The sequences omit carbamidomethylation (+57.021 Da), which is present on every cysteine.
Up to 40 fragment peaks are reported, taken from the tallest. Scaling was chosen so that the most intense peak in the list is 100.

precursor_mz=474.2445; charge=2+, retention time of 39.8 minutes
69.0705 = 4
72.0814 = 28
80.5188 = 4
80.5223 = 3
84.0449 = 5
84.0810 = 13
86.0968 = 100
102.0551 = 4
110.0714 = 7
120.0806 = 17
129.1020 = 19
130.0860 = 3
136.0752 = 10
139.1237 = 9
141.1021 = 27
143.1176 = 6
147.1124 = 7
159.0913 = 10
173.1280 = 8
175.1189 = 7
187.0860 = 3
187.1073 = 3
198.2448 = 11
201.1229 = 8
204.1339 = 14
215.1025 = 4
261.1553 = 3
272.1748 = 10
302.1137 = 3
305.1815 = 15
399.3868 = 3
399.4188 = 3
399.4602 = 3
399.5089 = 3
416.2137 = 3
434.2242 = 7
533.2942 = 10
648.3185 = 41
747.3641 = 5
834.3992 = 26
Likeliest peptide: IWDVETGK - confident
Modifications: none | Elemental formula: C43H66N10O14 | Theoretical neutral mass: 946.4760 Da | From protein: Eukaryotic translation initiation factor 3 subunit I (A0A3Q0KBV4)
Assignments: V immonium 72.0814 | E-H2O immonium 84.0449 | K-NH3 immonium 84.0810 | L/I immonium 86.0968 | E immonium 102.0551 | y1-H2O 129.1020 | y1-NH3 130.0860 | y1 147.1124 | W immonium 159.0913 | y2-NH3 187.1073 | y2 204.1339 | DV internal 215.1025 | a2 272.1748 | WD internal 302.1137 | y3 305.1815 | y4-H2O 416.2137 | y4 434.2242 | y5 533.2942 | y6 648.3185 | y7 834.3992

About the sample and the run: The sample was sourced from Schistosoma mansoni. The sample: material: esophageal fragment of adult worm; time: adult, 45 days after mouse infection. Digestion protease: trypsin. The mass spectrometer used for acquisition was Q Exactive HF.